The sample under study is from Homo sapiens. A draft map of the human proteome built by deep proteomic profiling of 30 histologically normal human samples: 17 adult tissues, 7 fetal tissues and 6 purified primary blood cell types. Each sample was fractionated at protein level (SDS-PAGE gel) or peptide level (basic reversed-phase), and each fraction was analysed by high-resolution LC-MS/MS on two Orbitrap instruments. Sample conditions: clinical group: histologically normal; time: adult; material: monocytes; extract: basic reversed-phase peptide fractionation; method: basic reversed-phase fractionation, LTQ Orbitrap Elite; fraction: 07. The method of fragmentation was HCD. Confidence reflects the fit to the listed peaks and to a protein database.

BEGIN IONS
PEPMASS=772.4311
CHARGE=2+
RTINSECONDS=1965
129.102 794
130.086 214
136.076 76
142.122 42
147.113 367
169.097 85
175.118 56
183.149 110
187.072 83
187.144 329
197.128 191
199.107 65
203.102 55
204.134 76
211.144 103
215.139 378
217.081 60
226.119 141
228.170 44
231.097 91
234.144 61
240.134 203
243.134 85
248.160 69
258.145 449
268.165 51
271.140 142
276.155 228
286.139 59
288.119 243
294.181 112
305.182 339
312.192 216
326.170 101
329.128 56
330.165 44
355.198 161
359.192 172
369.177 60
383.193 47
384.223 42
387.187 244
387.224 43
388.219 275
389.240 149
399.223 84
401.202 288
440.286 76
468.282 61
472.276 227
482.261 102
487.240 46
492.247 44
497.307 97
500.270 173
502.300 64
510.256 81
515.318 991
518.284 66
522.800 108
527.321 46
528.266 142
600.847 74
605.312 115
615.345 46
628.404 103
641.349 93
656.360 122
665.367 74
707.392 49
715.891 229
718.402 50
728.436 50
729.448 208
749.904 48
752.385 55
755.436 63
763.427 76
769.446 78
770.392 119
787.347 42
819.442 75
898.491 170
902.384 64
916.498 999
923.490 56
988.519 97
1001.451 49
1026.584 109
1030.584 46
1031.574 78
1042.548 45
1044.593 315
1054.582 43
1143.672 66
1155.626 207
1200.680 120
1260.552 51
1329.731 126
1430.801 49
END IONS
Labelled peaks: 129.10: y1-18; 130.09: y1-17; 147.11: y1; 187.07: EG internal; 187.14: a2; 197.13: b2-18; 199.11: PT internal; 203.10: TE-28 internal; 215.14: b2; 217.08: SE internal; 228.17: VK internal; 231.10: TE internal; 243.13: EL internal; 258.15: y2-18; 276.16: y2; 286.14: EGV internal; 288.12: TEG internal; 294.18: PTL-18 internal; 312.19: PTL internal; 326.17: b3-18; 330.17: LSE internal; 383.19: b4-18; 387.19: TEGV internal; 389.24: y3; 399.22: PTLS internal; 401.20: b4; 440.29: KPTL internal; 472.28: a5; 482.26: b5-18; 500.27: b5; 518.28: y4; 522.80: y9^2; 528.27: PTLSE internal; 600.85: y11^2; 605.31: y5; 641.35: PTLSEL internal; 656.36: y12-18^2; 665.37: y12^2; 715.89: y13^2; 718.40: y6; 763.43: precursor-18^2; 819.44: y7; 898.49: y8-18; 916.50: y8; 1026.58: b10; 1044.59: y9; 1143.67: y10; 1155.63: b11; 1200.68: y11; 1329.73: y12
Best hit: ITEGVKPTLSELEK
P(correct): 0.99
Modifications: none
Molecular formula: C68H118N16O24
Precursor error: -1.8 ppm
Share of listed intensity explained: 63%
Cleavages seen: 13 of 13
From protein: Transcription elongation factor SPT5 (SUPT5H, O00267)
Position in protein: 382-395
Species: Homo sapiens
Precursor neutral mass: 1542.848 Da